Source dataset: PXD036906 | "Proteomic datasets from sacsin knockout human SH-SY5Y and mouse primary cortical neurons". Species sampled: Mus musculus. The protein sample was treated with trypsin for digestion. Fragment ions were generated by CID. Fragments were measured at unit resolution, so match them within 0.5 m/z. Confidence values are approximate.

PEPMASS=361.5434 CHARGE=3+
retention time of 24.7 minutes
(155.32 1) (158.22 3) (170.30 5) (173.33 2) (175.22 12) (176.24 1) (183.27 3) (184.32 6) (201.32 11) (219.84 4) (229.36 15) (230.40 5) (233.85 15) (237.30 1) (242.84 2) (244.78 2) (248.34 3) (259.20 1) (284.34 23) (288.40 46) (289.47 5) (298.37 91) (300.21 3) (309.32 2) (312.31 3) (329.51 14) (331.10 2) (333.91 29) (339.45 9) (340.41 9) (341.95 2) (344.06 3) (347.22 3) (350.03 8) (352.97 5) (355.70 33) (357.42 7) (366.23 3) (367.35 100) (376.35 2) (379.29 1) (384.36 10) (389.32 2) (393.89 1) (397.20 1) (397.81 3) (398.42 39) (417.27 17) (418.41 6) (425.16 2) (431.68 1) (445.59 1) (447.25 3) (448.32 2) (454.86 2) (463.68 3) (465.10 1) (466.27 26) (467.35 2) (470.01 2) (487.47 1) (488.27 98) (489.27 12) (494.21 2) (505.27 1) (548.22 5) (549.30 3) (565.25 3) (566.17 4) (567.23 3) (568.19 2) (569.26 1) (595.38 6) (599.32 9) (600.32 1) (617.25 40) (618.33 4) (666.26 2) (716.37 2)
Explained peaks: 175.22 (y1 +R), 288.40 (y2 +L), 417.27 (y3 +E), 488.27 (y4 +A), 244.78 (y4^2+), 617.25 (y5 +E), 367.35 (b1 +[TMT6plex]-H), 466.27 (b2 +V), 233.85 (b2^2+), 595.38 (b3 +E), 298.37 (b3^2+), 666.26 (b4 +A), 333.91 (b4^2+), 398.42 (b5^2+ +E), 454.86 (b6^2+ +L), 599.32 (y5-H2O), 355.70 (precursor-H2O^3+), 418.41 (y3 iso1), 467.35 (b2 iso1), 489.27 (y4 iso1), 600.32 (y5-H2O iso1), 618.33 (y5 iso1)
Rank 1: [TMT6plex]-HVEAELR, 0.98
Molecular formula: C44[13C]4H80N13[15N]O14
Matched intensity: 72%
Bonds covered: 6 of 6
Protein's organism: Mus musculus